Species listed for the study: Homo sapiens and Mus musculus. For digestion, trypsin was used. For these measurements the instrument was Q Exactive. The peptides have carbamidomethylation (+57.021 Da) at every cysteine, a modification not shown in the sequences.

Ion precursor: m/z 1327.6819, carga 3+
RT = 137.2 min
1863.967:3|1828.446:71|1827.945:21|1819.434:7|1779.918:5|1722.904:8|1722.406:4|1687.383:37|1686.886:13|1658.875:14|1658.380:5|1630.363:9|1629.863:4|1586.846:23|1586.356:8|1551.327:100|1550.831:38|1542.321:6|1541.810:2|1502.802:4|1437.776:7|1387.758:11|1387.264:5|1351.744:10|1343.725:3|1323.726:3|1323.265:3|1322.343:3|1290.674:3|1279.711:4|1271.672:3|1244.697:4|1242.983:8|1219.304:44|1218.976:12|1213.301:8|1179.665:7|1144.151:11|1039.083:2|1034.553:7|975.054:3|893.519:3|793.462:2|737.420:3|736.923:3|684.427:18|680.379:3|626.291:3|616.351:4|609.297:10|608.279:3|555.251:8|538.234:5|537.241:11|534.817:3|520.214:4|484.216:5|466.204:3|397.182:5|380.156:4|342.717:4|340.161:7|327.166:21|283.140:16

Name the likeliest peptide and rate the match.
(+42.01)-AAAAPNAGGSAPETAGSAEAPLQYSLLLQYLVGDKRQPR
Chance of being right: 0.99

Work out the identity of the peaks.
APN internal at 283.140 | b4 at 327.166 | PNAG internal at 340.161 | y5++ at 342.717 | PNAGG internal at 397.182 | PNAGGS internal at 484.216 | y9++ at 534.817 | b7 at 609.297 | y10++ at 616.351 | y11++ at 680.379 | y5 at 684.427 | y12++ at 736.923 | y12++ 13C at 737.420 | y13++ at 793.462 | y15++ at 893.519 | y16++ at 975.054 | y17++ at 1039.083 | y19++ at 1144.151 | y20++ at 1179.665 | y22++ at 1279.711 | y24++ at 1351.744 | y25++ at 1387.264 | y25++ 13C at 1387.758 | y26++ at 1437.776 | y28-H2O++ at 1541.810 | y28-NH3++ at 1542.321 | y28++ at 1550.831 | y28++ 13C at 1551.327 | y29++ at 1586.356 | y29++ 13C at 1586.846 | y30++ at 1629.863 | y30++ 13C at 1630.363 | y31++ at 1658.380 | y31++ 13C at 1658.875 | y32++ at 1686.886 | y32++ 13C at 1687.383 | y33++ at 1722.406 | y33++ 13C at 1722.904 | y35-NH3++ at 1819.434 | y35++ at 1827.945 | y35++ 13C at 1828.446